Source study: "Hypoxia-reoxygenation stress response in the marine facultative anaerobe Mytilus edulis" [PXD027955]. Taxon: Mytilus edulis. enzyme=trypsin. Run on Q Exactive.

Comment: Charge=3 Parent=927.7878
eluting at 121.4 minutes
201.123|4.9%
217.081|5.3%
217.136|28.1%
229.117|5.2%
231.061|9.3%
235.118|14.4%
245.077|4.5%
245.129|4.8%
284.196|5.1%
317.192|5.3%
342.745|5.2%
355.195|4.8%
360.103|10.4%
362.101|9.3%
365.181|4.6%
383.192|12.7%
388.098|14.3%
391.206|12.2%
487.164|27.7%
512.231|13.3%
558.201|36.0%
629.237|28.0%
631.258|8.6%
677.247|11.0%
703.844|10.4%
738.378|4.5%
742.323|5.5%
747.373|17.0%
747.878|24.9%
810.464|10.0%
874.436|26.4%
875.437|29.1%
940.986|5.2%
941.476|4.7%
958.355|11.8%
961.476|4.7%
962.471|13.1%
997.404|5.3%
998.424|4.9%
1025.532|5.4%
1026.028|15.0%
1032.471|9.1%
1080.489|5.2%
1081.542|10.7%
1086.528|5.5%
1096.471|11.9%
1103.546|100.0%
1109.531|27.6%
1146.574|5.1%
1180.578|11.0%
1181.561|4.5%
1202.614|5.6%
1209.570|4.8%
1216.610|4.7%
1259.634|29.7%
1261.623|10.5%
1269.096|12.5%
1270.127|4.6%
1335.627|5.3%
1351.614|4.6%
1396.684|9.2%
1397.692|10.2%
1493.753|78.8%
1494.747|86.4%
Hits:
1) IMDDEQGLLC[+57.0215]IPHGVPTMQSIEAAR (confidence 0.90)
PTMs: carbamidomethylation on C10; Mass error: +4.3 ppm; Intensity explained: 53%; Backbone bonds with an ion: 8 of 24; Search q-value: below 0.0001; Taxon: Mytilus edulis
Peak identities:
201.123|4.9% [unassigned]
217.081|5.3% [unassigned]
217.136|28.1% [a_2]
229.117|5.2% [unassigned]
231.061|9.3% [unassigned]
235.118|14.4% [unassigned]
245.077|4.5% [unassigned]
245.129|4.8% [b_2]
284.196|5.1% [int(GLL)]
317.192|5.3% [y_3]
342.745|5.2% [unassigned]
355.195|4.8% [int(GVPT)]
360.103|10.4% [int(DDE)]
362.101|9.3% [int(MDD)]
365.181|4.6% [unassigned]
383.192|12.7% [unassigned]
388.098|14.3% [unassigned]
391.206|12.2% [int(PHGV)]
487.164|27.7% [unassigned]
512.231|13.3% [unassigned]
558.201|36.0% [unassigned]
629.237|28.0% [unassigned]
631.258|8.6% [unassigned]
677.247|11.0% [unassigned]
703.844|10.4% [unassigned]
738.378|4.5% [y_14-H2O(2+)]
742.323|5.5% [unassigned]
747.373|17.0% [y_14(2+)]
747.878|24.9% [y_14(2+)+i]
810.464|10.0% [unassigned]
874.436|26.4% [unassigned]
875.437|29.1% [y_16-NH3(2+)]
940.986|5.2% [unassigned]
941.476|4.7% [unassigned]
958.355|11.8% [unassigned]
961.476|4.7% [unassigned]
962.471|13.1% [unassigned]
997.404|5.3% [unassigned]
998.424|4.9% [unassigned]
1025.532|5.4% [y_19(2+)]
1026.028|15.0% [unassigned]
1032.471|9.1% [unassigned]
1080.489|5.2% [unassigned]
1081.542|10.7% [unassigned]
1086.528|5.5% [y_10-NH3]
1096.471|11.9% [unassigned]
1103.546|100.0% [y_10]
1109.531|27.6% [unassigned]
1146.574|5.1% [unassigned]
1180.578|11.0% [unassigned]
1181.561|4.5% [unassigned]
1202.614|5.6% [y_11]
1209.570|4.8% [unassigned]
1216.610|4.7% [unassigned]
1259.634|29.7% [y_12]
1261.623|10.5% [unassigned]
1269.096|12.5% [y_23(2+)]
1270.127|4.6% [unassigned]
1335.627|5.3% [unassigned]
1351.614|4.6% [unassigned]
1396.684|9.2% [y_13]
1397.692|10.2% [y_13+i]
1493.753|78.8% [y_14]
1494.747|86.4% [y_14+i]